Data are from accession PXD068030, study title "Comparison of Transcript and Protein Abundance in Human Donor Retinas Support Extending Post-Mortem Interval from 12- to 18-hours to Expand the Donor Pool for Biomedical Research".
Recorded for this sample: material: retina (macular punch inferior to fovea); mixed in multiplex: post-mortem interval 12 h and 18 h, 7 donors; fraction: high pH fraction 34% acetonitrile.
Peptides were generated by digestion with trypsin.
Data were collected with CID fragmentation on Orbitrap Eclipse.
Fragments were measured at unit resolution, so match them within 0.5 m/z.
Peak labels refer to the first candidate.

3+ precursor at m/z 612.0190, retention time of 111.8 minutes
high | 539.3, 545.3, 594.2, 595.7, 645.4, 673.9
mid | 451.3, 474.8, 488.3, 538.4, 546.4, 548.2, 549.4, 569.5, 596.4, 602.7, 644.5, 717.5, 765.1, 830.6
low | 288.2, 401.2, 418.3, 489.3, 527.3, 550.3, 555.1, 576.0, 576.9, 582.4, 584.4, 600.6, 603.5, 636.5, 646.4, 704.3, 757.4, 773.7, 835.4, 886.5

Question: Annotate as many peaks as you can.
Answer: 288.2 = y2, 401.2 = y3, 418.3 = b6²⁺, 474.8 = b7²⁺, 488.3 = y4, 489.3 = y4 isotope, 527.3 = y5-H2O, 539.3 = b8²⁺, 545.3 = y5, 546.4 = y5 isotope, 595.7 = b9²⁺, 644.5 = y6, 645.4 = b10²⁺, 673.9 = b11²⁺, 704.3 = b5, 717.5 = b12²⁺, 757.4 = y7, 765.1 = b13-H2O²⁺, 830.6 = b14²⁺, 835.4 = b6, 886.5 = y8

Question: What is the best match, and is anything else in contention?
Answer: (tmtpro)-AEGAAMLELVGSILR
Reliability: 0.99

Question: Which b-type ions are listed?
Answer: b5, b6, b7, b8, b9, b10, b11, b12 and b14.

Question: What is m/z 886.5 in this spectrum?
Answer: m/z 886.5: y8, the last 8 residues (ELVGSILR), charge 1+.

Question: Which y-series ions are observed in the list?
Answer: y2, y3, y4, y5, y6, y7 and y8.